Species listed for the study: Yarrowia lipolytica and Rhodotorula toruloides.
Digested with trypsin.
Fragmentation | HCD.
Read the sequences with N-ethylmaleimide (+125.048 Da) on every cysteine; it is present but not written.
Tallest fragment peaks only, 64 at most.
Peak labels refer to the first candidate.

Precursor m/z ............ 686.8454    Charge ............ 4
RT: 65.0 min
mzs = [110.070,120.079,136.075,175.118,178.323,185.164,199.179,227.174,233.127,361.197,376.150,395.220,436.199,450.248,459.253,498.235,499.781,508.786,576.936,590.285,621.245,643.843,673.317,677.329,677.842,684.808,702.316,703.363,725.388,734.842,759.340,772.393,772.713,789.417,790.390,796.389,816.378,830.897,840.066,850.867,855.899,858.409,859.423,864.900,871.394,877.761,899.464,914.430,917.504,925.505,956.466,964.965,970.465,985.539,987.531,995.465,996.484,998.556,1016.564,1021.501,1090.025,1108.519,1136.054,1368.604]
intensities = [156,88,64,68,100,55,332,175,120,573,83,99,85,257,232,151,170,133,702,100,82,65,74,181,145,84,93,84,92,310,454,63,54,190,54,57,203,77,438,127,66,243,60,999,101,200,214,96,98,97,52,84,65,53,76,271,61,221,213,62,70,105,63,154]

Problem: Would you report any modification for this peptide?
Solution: No, nothing to report.

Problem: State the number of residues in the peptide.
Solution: 24 amino acid residues.

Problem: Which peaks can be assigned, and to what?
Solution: 175.118 -> y1 +R, 361.197 -> y2 +W, 702.316 -> y5 +PED, 759.340 -> y6 +G, 858.409 -> y7 +V, 995.465 -> y8 +H, 498.235 -> y8²⁺, 677.329 -> y12²⁺, 734.842 -> y13²⁺ +D, 816.378 -> y14²⁺ +Y, 864.900 -> y15²⁺ +P, 576.936 -> y15³⁺, 914.430 -> y16²⁺ +V, 964.965 -> y17²⁺ +T, 1021.501 -> y18²⁺ +L, 1090.025 -> y19²⁺ +H, 772.713 -> y20³⁺ +H, 796.389 -> y21³⁺ +A, 840.066 -> y22³⁺ +M, 877.761 -> y23³⁺ +L, 227.174 -> b2 +IL, 703.363 -> b6, 917.504 -> b8 +LT, 459.253 -> b8²⁺, 1016.564 -> b9 +V, 508.786 -> b9²⁺, 855.899 -> y15-H2O²⁺, 450.248 -> b8-H2O²⁺, 998.556 -> b9-H2O, 499.781 -> b9-H2O²⁺, 199.179 -> a2, 376.150 -> int(PYD), 621.245 -> int(PYDSSA), 110.070 -> imm H, 136.075 -> imm Y

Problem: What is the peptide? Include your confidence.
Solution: ILMAHHLTVPYDSSAIHVGPEDWR - high

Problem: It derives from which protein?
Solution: Arylamine N-acetyltransferase 1 (FGENESH: predicted gene_7.304, A0A0K3CGG6, Rhodotorula toruloides), residues 54 to 77.